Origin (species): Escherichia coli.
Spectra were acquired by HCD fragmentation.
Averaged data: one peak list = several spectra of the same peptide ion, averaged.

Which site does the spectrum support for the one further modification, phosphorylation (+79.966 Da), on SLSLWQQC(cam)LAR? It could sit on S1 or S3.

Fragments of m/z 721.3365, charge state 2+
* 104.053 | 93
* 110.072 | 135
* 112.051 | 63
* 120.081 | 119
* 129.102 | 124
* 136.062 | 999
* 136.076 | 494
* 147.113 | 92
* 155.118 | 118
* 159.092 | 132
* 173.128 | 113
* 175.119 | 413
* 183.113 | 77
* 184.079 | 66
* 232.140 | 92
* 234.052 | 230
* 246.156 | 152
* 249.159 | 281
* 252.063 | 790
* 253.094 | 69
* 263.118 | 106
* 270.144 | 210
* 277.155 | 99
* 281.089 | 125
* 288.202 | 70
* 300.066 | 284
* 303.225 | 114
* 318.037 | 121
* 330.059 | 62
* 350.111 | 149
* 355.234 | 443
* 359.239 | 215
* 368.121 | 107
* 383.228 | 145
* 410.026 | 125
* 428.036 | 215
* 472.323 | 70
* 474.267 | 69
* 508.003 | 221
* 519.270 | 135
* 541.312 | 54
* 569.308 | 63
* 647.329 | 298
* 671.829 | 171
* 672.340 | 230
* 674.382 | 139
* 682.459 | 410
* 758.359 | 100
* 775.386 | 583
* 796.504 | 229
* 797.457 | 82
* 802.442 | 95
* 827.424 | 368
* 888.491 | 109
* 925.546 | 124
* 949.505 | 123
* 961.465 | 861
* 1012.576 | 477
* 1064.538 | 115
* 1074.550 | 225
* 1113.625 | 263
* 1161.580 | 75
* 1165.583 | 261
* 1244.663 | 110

The site turns out to be S1: S(ph)LSLWQQC(cam)LAR. Placement on S1 fits b2 at 281.089 and y9 at 1161.580; placement on S3 does not.

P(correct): 0.99
Peak assignments:
961.47  y7
775.39  y6
175.12  y1
647.33  y5
1074.55  y8
359.24  y3
270.14  b3-H3PO4
246.16  y2
350.11  b3-H2O
383.23  b4-H3PO4
519.27  y4
159.09  W immonium
281.09  b2
368.12  b3
758.36  y6-NH3
183.11  b2-H3PO4
1161.58  y9
253.09  a2
569.31  b5-H3PO4